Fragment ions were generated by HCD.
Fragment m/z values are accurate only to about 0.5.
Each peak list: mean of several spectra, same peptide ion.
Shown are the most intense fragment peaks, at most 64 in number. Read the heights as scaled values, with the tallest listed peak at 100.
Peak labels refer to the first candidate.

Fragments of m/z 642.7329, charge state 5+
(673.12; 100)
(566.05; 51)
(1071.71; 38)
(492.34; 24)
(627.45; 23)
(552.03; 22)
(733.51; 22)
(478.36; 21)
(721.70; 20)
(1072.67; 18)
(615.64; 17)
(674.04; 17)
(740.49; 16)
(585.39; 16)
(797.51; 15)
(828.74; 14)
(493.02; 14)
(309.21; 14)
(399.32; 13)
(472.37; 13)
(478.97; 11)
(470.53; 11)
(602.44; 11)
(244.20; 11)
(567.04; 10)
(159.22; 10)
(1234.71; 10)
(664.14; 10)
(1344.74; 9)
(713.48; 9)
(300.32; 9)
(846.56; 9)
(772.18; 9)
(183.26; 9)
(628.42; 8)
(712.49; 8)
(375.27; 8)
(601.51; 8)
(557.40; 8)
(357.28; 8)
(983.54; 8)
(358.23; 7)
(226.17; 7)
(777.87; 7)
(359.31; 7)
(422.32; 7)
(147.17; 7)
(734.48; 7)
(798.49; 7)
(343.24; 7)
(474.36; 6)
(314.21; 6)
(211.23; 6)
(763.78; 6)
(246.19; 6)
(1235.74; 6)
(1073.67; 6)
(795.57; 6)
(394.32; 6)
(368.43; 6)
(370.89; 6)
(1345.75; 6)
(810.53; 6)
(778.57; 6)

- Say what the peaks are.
  147.17 y1+ +K
246.19 y2+ +V
474.36 y4+ +DL
602.44 y5+ +Q
733.51 y6+ +M
846.56 y7+ +I
1071.71 y9+ +PQ
1234.71 y10+ +Y
772.18 y13++ +NGH
828.74 y14++ +I
343.24 b3+ +ARD
627.45 b5+ +FH
314.21 b5++
740.49 b6+ +I
370.89 b6++
797.51 b7+ +G
399.32 b7++
983.54 b8+ +W
492.34 b8++
566.05 b9++ +F
615.64 b10++ +V
1344.74 b11+ +D
673.12 b11++
721.70 b12++ +P
777.87 b13++ +L
585.39 y5-NH3+
211.23 b2-NH3+
472.37 b4-H2O+
712.49 a6+ or b12-H2O++
159.22 Imm-W
628.42 b5+ iso1
734.48 y6+ iso1
798.49 b7+ iso1
1072.67 y9+ iso1
1345.75 b11+ iso1

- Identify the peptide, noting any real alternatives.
  ARDFHIGWFVDPLINGHYPQIMQDLVK - 99%